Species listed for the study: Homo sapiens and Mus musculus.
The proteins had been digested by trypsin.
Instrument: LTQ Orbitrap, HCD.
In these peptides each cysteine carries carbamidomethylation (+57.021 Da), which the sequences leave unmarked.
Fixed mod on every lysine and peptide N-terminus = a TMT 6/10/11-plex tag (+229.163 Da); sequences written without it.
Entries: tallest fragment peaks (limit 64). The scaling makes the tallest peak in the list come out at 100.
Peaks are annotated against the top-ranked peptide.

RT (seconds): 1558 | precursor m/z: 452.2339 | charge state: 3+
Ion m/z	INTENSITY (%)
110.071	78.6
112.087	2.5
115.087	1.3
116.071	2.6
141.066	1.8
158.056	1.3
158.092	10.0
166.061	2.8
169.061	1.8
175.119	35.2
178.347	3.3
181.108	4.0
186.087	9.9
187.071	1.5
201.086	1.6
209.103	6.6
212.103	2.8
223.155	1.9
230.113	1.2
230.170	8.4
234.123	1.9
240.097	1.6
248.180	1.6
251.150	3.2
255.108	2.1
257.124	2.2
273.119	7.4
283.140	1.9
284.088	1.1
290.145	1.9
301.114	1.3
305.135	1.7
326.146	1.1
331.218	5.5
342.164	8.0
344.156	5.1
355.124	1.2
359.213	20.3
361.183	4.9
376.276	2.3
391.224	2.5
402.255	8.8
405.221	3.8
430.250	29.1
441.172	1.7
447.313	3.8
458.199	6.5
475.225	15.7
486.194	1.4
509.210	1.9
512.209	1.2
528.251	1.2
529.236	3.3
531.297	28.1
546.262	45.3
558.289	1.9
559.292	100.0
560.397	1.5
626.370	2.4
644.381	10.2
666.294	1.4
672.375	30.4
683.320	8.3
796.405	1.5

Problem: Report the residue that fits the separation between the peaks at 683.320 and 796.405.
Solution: Measured gap 113.085 versus residue mass 113.084: a match to leucine or isoleucine (L/I).

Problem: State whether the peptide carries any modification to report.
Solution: No reportable modification.

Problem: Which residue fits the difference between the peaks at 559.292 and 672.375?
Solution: The difference is 113.083, which corresponds to leucine or isoleucine (L/I), residue mass 113.084.

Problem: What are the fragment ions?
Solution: 110.071: H immonium | 112.087: R-NH3 immonium | 158.092: y1-NH3 | 175.119: y1 | 181.108: int. HA-CO | 186.087: int. AN | 187.071: int. AD | 201.086: int. AE | 209.103: int. HA | 223.155: int. LH-CO | 230.170: intact tag | 251.150: int. LH | 257.124: int. ANA | 273.119: y2-NH3 | 290.145: y2 | 301.114: int. NAD | 331.218: a1 | 342.164: y6²⁺ | 344.156: y3-NH3 | 359.213: b1 | 361.183: y3 | 402.255: a2 | 405.221: b5²⁺ | 430.250: b2 | 458.199: y4-NH3 | 475.225: y4 | 528.251: y5-H2O | 529.236: y5-NH3 | 531.297: a3 | 546.262: y5 | 559.292: b3 | 644.381: a4 | 666.294: y6-NH3 | 672.375: b4 | 683.320: y6 | 796.405: y7

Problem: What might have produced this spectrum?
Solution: EAELHANADR
ID confidence: 0.99

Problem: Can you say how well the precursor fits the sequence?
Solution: Using the theoretical m/z of 452.2353, one obtains an error of -3.0 ppm.

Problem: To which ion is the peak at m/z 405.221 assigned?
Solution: m/z 405.221 is due to b5²⁺, that is, the first 5 residues (EAELH), charge 2+.

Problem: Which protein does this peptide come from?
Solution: Spectrin alpha chain, non-erythrocytic 1 (SPTAN1, Q13813, Homo sapiens), residues 1596 to 1605; number of other genes with the same peptide: 1.